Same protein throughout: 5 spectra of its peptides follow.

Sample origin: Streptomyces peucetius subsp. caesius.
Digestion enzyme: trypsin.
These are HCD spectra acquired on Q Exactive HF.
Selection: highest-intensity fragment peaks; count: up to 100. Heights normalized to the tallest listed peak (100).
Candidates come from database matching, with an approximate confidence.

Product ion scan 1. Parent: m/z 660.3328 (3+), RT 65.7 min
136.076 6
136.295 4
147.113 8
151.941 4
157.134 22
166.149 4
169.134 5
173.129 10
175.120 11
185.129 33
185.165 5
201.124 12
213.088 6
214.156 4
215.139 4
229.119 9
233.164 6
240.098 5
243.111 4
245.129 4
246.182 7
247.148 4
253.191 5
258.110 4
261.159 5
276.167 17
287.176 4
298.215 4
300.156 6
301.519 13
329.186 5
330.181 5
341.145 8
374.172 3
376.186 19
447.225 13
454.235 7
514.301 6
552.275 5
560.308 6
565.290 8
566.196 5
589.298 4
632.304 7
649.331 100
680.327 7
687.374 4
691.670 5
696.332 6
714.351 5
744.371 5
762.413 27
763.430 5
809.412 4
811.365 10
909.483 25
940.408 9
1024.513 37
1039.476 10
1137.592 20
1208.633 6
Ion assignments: y1+ 147.113 | b2-H2O+ 240.098 | y2+ 246.182 | b2+ 258.110 | b3-H2O+ 341.145 | b4-H2O+ 454.235 | y5+ 565.290 | y6+ 680.327 | b6-H2O+ 696.332 | b6+ 714.351 | b7-H2O+ 809.412 | y7+ 811.365 | y8+ 940.408 | y9+ 1039.476
Plausible peptides:
1) EQTLNQLLVEMDGFDVK, confident

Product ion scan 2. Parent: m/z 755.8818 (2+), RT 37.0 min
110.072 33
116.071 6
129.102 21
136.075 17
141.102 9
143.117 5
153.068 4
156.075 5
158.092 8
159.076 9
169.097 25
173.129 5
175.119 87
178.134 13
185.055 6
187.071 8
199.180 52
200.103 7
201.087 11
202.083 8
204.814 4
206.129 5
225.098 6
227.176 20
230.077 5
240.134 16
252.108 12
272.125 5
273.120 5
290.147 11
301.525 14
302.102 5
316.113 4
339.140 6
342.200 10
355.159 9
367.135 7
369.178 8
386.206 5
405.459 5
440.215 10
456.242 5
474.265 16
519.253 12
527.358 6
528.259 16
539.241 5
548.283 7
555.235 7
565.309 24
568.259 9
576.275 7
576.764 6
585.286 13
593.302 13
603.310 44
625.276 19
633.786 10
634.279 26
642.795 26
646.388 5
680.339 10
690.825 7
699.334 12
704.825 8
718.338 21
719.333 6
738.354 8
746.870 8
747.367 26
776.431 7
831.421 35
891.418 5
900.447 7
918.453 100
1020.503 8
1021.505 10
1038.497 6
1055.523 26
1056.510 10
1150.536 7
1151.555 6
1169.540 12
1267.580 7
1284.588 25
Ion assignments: imm H 110.072 | y1-NH3+ 158.092 | y1+ 175.119 | a2+ 199.180 | EA internal 201.087 | DN-CO internal 202.083 | HS internal 225.098 | b2+ 227.176 | DN internal 230.077 | NH internal 252.108 | y2-NH3+ 273.120 | y2+ 290.147 | DEA internal 316.113 | NHS internal 339.140 | b3+ 342.200 | DNH internal 367.135 | y3-NH3+ 386.206 | b4+ 456.242 | y4+ 474.265 | b9++ 519.253 | y9++ 528.259 | a5+ 565.309 | b5-NH3+ 576.275 | y10-NH3++ 576.764 | y10++ 585.286 | b5+ 593.302 | y5+ 603.310 | y11-H2O++ 633.786 | y11-NH3++ 634.279 | y11++ 642.795 | b6+ 680.339 | y12-NH3++ 690.825 | y12++ 699.334 | y6+ 718.338 | p-H2O++ 746.870 | p-NH3++ 747.367 | y7+ 831.421 | b8-NH3+ 891.418 | y8-H2O+ 900.447 | y8+ 918.453 | y9-NH3+ 1038.497 | y9+ 1055.523 | y10-H2O+ 1151.555 | y10+ 1169.540 | y11-NH3+ 1267.580 | y11+ 1284.588
Plausible peptides:
1) LIDNHSLDEAIDR, confident

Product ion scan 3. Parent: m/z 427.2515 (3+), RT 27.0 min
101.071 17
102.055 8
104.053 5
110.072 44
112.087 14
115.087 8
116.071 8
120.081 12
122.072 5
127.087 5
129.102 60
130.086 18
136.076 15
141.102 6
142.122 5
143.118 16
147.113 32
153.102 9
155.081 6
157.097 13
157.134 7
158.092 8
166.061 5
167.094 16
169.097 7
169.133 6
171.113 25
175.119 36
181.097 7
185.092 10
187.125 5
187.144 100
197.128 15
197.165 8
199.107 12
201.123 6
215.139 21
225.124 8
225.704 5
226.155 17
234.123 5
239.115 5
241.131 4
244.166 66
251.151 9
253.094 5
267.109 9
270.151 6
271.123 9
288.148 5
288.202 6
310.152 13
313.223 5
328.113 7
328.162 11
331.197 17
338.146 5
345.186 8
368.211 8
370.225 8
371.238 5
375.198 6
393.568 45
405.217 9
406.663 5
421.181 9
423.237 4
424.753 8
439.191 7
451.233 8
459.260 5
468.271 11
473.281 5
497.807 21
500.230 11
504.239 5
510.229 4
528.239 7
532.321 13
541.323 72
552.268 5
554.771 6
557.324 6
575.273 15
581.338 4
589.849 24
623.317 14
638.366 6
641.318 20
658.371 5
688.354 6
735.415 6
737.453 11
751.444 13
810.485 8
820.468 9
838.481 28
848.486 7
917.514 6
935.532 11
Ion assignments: imm R-NH3 112.087 | y1-H2O+ 129.102 | y1-NH3+ 130.086 | y1+ 147.113 | y3-H2O++ 157.097 | a2+ 171.113 | b2-H2O+ 181.097 | b2+ 199.107 | y2-H2O+ 226.155 | y2+ 244.166 | y3+ 331.197 | STR internal 345.186 | y11+++ 393.568 | y9++ 497.807 | y10-H2O++ 532.321 | y10++ 541.323 | y11-NH3++ 581.338 | y11++ 589.849 | b6-NH3+ 623.317 | y7+ 737.453
Plausible peptides:
1) TPSTRPPVLSPK, confident

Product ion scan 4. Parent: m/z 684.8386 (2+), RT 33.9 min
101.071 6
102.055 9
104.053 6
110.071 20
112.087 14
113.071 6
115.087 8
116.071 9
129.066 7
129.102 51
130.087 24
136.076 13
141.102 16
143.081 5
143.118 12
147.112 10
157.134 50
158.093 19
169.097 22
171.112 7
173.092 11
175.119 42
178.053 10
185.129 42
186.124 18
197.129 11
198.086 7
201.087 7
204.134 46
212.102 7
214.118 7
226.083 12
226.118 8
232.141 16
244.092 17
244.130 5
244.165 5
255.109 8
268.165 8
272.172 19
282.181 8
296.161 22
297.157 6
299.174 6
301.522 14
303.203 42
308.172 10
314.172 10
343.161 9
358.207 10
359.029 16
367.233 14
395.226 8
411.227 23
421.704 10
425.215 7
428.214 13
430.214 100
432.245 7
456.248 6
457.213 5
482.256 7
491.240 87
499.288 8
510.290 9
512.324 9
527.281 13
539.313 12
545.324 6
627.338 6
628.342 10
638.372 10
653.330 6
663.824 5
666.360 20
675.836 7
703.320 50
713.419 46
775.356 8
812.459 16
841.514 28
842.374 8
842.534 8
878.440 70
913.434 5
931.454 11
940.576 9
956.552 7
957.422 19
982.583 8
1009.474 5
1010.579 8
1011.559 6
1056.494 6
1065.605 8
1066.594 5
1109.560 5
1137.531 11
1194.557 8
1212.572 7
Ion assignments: imm Q 101.071 | imm M 104.053 | imm R-NH3 112.087 | y1-NH3+ 158.093 | y1+ 175.119 | a2+ 197.129 | y2+ 232.141 | a3+ 268.165 | b3+ 296.161 | y6-H2O++ 343.161 | a4+ 367.233 | b4+ 395.226 | y7-NH3++ 421.704 | y7++ 430.214 | y4+ 491.240 | b6+ 666.360 | p-H2O++ 675.836 | y6+ 703.320 | b8+ 878.440 | y8-NH3+ 957.422 | b9+ 1009.474 | y9-NH3+ 1056.494 | b10+ 1137.531 | b11+ 1194.557
Plausible peptides:
1) [Gln->pyro-Glu]-QIAVDRPDMQGR, confident

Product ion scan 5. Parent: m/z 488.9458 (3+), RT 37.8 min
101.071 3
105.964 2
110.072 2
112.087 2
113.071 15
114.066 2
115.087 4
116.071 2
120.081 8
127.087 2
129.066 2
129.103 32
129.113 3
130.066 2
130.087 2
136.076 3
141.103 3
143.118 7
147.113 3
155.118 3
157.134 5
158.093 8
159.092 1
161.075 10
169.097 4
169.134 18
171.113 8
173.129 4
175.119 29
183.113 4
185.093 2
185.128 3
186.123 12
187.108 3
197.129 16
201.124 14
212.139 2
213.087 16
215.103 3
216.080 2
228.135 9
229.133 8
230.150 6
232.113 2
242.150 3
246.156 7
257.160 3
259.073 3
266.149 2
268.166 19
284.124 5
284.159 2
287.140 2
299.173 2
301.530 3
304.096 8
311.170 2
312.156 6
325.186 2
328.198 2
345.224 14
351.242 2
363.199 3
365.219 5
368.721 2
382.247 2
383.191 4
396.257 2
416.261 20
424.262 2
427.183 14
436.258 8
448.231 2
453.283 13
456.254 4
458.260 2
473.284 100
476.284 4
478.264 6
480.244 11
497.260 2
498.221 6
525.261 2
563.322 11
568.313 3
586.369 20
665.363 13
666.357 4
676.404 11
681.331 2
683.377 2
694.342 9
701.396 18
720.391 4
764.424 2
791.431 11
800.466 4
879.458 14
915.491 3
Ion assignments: GA-CO internal 101.071 | imm R-NH3 112.087 | GA internal 129.066 | imm R 129.113 | VA-CO internal 143.118 | y1-NH3+ 158.093 | b2-NH3+ 169.097 | PV-CO internal 169.134 | VA internal 171.113 | y1+ 175.119 | b4-NH3++ 183.113 | PD-CO internal 185.093 | b2+ 186.123 | DV-CO internal 187.108 | PV internal 197.129 | PD internal 213.087 | DV internal 215.103 | GAV internal 228.135 | y2-NH3+ 229.133 | LGA internal 242.150 | y2+ 246.156 | b3-NH3+ 266.149 | PVA internal 268.166 | APD internal 284.124 | GAVA internal 299.173 | PDV internal 312.156 | y3-NH3+ 328.198 | y3+ 345.224 | b4-NH3+ 365.219 | b4+ 382.247 | VAPD internal 383.191 | y4+ 416.261 | PDVD internal 427.183 | b5-NH3+ 436.258 | b5+ 453.283 | y5-NH3+ 456.254 | y5+ 473.284 | PVAPD internal 480.244 | y6+ 586.369 | b7+ 665.363 | y7+ 701.396 | b8+ 764.424 | y8+ 800.466 | b9+ 879.458 | y9+ 915.491
Plausible peptides:
1) GKPVAPDVDLGAVAR, confident

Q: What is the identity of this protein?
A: ATP-dependent zinc metalloprotease FtsH (ftsH, A0ABY6I9C2).

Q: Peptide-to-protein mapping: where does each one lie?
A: EQTLNQLLVEMDGFDVK (291-307), QIAVDRPDMQGR (335-346), GKPVAPDVDLGAVAR (356-370), LIDNHSLDEAIDR (398-410), TPSTRPPVLSPK (629-640).

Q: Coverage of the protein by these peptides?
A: 69 of 677 amino acid residues (10%).